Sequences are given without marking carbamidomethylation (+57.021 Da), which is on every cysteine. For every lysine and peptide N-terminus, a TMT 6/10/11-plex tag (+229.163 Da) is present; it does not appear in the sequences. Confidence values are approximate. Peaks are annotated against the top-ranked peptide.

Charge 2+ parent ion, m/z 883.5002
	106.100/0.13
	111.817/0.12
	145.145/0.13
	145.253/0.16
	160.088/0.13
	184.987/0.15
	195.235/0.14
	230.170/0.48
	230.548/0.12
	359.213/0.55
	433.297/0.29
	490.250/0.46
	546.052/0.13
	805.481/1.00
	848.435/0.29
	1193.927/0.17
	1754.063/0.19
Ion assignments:
y2 433.297
y5 805.481
b1 359.213
b2 490.250
b6 848.435
intact tag 230.170
Top candidate: EMLTGSLPFQGK
Match confidence: highly likely
Next best: none found
Modified residues: only the fixed ones
Calculated mass: 1764.9850 Da
Matched intensity: 66%
Backbone bonds with an ion: 5 of 11
Precursor neutral mass: 1764.986 Da
Stretches of unproven order: L3-S6, P8-Q10, G11-K12

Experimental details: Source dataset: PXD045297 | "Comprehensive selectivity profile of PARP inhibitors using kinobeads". Origin (species): Homo sapiens. Conditions of this sample: material: lysate mix of HEK293, K-562, HepG2 cells and placenta; method: kinobeads pull-down, TMT labelled. Proteolysis: trypsin.